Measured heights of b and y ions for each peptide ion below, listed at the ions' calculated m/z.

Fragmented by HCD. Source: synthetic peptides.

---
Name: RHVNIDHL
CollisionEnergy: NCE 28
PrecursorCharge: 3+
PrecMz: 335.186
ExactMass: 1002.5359
mz: [132.10,147.59,254.14,269.16,294.17,368.20,384.19,393.24,507.28,611.31,735.39]
intensity: [18,26,30,26,100,16,21,10,23,20,50]
label: ["y1","b2(2+)","b4(2+)","y2","b2","b6(2+)","y3","b3","b4","y5","b6"]

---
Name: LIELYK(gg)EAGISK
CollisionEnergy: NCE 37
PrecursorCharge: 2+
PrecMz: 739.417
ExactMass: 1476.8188
mz: [147.11,227.18,234.14,347.23,356.22,404.25,423.74,469.30,475.29,502.28,505.27,561.81,604.33,626.33,632.37,846.47,1009.53,1122.62,1131.60,1251.66,1364.74]
intensity: [16,100,66,8,65,40,3,7,60,1,12,4,55,1,2,41,44,21,1,24,1]
label: ["y1","b2","y2","y3","b3","y4","y7(2+)","b4","y5","b7(2+)","y8(2+)","y9(2+)","y6","y10(2+)","b5","y7","y8","y9","b9","y10","y11"]

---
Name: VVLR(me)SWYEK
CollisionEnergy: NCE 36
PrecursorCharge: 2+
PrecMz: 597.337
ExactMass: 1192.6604
mz: [147.11,199.14,276.16,312.23,378.23,439.22,441.73,482.34,498.27,547.80,569.38,712.33,755.46,882.45,918.52,995.53,1047.56,1094.60]
intensity: [97,37,33,5,4,19,17,13,5,15,25,14,100,4,100,56,83,14]
label: ["y1","b2","y2","b3","b6(2+)","y3","y6(2+)","b4","y7(2+)","y8(2+)","b5","y5","b6","y6","b7","y7","b8","y8"]

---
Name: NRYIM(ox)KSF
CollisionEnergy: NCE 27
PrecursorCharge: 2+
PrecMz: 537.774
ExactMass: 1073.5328
mz: [166.09,253.12,271.15,347.67,381.21,411.72,455.23,528.25,547.30,694.33,804.40,822.43]
intensity: [8,41,7,7,15,17,100,14,50,92,5,52]
label: ["y1","y2","b2","b5(2+)","y3","b6(2+)","b7(2+)","y4","b4","b5","y6","b6"]

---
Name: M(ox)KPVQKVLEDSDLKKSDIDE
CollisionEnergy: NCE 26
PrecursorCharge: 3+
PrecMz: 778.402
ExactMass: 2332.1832
mz: [148.06,263.09,276.14,414.24,470.79,472.26,535.31,575.29,592.82,600.32,632.80,693.85,706.33,750.39,753.86,803.40,834.42,867.44,947.50,979.52,1029.53,1036.06,1093.58,1149.56]
intensity: [5,7,31,4,3,3,2,10,5,3,3,9,5,3,3,4,4,5,5,6,100,6,4,6]
label: ["y1","y2","b2","b7(2+)","b8(2+)","b4","b9(2+)","y10(2+)","b10(2+)","b5","y11(2+)","b12(2+)","y6","b13(2+)","y13(2+)","y14(2+)","y7","y15(2+)","y8","b17(2+)","y18(2+)","b18(2+)","y19(2+)","y10"]

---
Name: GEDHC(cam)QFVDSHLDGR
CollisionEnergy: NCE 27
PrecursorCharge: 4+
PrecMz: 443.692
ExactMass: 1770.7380
mz: [175.12,187.07,232.14,299.16,342.67,347.17,349.17,364.13,400.19,437.66,445.20,449.72,460.25,490.89,523.26,529.23,597.31,599.19,667.30,684.34,727.25,799.37,874.31,898.44,1045.51]
intensity: [3,31,41,37,86,24,3,4,93,3,4,83,48,14,42,100,14,4,20,16,21,31,8,4,4]
label: ["y1","b2","y2","y5(2+)","y6(2+)","y3","y9(3+)","b6(2+)","y7(2+)","b7(2+)","y11(3+)","y8(2+)","y4","y12(3+)","y9(2+)","y13(3+)","y5","b5","y11(2+)","y6","b6","y7","b7","y8","y9"]

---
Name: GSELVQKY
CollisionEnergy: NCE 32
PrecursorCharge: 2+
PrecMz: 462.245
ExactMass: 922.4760
mz: [145.06,182.08,274.10,310.18,387.19,438.23,486.26,537.30,650.39,779.43]
intensity: [18,62,20,100,8,14,4,28,15,6]
label: ["b2","y1","b3","y2","b4","y3","b5","y4","y5","y6"]

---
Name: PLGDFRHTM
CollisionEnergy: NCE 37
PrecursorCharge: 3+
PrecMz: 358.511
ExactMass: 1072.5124
mz: [150.06,211.14,251.11,268.17,346.17,383.19,388.16,403.68,432.20,544.27,691.33,806.36,863.38]
intensity: [88,26,35,14,13,23,22,2,5,20,100,18,57]
label: ["y1","b2","y2","b3","y5(2+)","b4","y3","y6(2+)","y7(2+)","y4","y5","y6","y7"]